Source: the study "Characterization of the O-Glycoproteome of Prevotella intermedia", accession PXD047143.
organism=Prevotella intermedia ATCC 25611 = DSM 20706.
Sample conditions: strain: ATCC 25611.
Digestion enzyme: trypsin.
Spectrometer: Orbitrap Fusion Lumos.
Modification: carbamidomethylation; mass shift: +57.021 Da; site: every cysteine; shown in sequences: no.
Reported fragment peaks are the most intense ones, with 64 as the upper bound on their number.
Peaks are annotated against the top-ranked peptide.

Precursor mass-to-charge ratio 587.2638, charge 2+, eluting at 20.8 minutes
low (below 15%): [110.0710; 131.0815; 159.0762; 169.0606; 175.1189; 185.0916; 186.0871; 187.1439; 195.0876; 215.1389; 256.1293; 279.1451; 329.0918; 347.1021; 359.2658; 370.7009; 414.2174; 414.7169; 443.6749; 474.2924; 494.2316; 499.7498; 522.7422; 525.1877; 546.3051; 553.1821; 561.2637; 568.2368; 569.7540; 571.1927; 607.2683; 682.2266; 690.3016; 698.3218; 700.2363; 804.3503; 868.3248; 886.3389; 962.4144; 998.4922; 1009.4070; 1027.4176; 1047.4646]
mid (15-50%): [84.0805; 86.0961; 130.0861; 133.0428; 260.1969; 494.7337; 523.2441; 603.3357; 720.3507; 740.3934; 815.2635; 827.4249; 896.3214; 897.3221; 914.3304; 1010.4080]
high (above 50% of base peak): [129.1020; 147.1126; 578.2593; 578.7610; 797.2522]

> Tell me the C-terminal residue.
K = lysine.

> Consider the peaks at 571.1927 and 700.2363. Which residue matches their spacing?
The residue matching the gap of 129.0436 is glutamate (E), residue mass 129.0426.

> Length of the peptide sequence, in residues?
Residues: 10.

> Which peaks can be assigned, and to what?
  147.11 y1 +K
  260.20 y2 +L
  359.27 y3 +V
  474.29 y4 +D
  603.34 y5 +E
  740.39 y6 +H
  370.70 y6^2
  827.42 y7 +S
  414.22 y7^2
  494.23 y8^2 +C
  522.74 y9^2 +G
  347.10 b3 +EGC
  571.19 b5 +SH
  700.24 b6 +E
  815.26 b7 +D
  914.33 b8 +V
  1027.42 b9 +L
  129.10 y1-H2O
  130.09 y1-NH3
  169.06 b2-H2O
  329.09 b3-H2O
  553.18 b5-H2O
  682.23 b6-H2O
  797.25 b7-H2O
  896.32 b8-H2O
  1009.41 b9-H2O
  159.08 a2
  886.34 a8
  578.26 precursor-H2O^2
  84.08 imm K-NH3
  86.10 imm L/I
  110.07 imm H
  133.04 imm C(cam)
  578.76 precursor-H2O^2 isotope
  897.32 b8-H2O isotope

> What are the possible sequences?
- EGCSHEDVLK (almost certain, 99%)

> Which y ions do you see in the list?
y1, y2, y3, y4, y5, y6, y7, y8 and y9.

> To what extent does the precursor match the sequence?
Compared with the calculated m/z (587.2639), the error amounts to -0.1 ppm.

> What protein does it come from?
Arginine repressor (argR, A0A1P8JIT5), residues 139 to 148.